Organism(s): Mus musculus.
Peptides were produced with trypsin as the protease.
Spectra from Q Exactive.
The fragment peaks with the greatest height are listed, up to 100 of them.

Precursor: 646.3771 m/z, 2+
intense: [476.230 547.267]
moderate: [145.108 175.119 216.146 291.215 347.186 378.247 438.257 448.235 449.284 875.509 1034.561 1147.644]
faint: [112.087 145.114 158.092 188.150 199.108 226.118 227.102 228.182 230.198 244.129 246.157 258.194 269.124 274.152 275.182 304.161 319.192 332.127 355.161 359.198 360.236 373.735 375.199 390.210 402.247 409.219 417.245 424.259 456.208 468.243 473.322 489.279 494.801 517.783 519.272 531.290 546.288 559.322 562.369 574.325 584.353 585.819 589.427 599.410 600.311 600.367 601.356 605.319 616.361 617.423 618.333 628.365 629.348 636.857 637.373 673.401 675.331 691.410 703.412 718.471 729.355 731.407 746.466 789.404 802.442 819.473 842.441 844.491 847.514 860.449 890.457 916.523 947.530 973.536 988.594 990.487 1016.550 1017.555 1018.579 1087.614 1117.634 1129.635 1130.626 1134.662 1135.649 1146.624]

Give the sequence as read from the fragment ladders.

The uncharged mass of the precursor at m/z 646.3771 (2+) is 1290.740 Da.

y-ion series, C-terminus onward, starting at 19.018 (water plus a proton):
y1 175.119: +156.101 = R
y2 304.161: +129.042 = E
y3 417.245: +113.084 = L/I
y4 546.288: +129.043 = E
y5 675.331: +129.043 = E
y6 947.530: +272.199 = K(+144.10)
y7 1034.561: +87.031 = S
End of the y ladder to MH+: 257.19 = L/I with the terminal +144.10

Beginning at a proton (1.007), read the b ions from the N-terminus:
b1 258.194: +257.187 = L/I with the terminal +144.10
b3 617.423: +359.229 = a gap that fits K(+144.10) + S (order open)
b4 746.466: +129.043 = E
b5 875.509: +129.043 = E
b6 988.594: +113.085 = L/I
b7 1117.634: +129.040 = E
Step from the last b ion to MH+ less water: 156.10 = R

Peptide matched to the spectrum: (itraq4)-LSK(itraq4)EEIER, computed mass 1290.739 Da. These steps cannot tell L from I.

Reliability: near certain
Marked peaks: 112.087 -> imm(R-NH3) | 145.108 -> tag ion | 158.092 -> y1-NH3 | 175.119 -> y1 | 230.198 -> a1 | 258.194 -> b1 | 304.161 -> y2 | 373.735 -> b4 2+ | 417.245 -> y3 | 438.257 -> b5 2+ | 489.279 -> int. SK(itraq4)E | 494.801 -> b6 2+ | 517.783 -> y7 2+ | 531.290 -> int. K(itraq4)EE | 546.288 -> y4 | 559.322 -> b7 2+ | 589.427 -> a3 | 599.410 -> b3-H2O | 617.423 -> b3 | 637.373 -> p-H2O 2+ | 675.331 -> y5 | 718.471 -> a4 | 746.466 -> b4 | 847.514 -> a5 | 875.509 -> b5 | 947.530 -> y6 | 988.594 -> b6 | 1016.550 -> y7-H2O | 1034.561 -> y7 | 1117.634 -> b7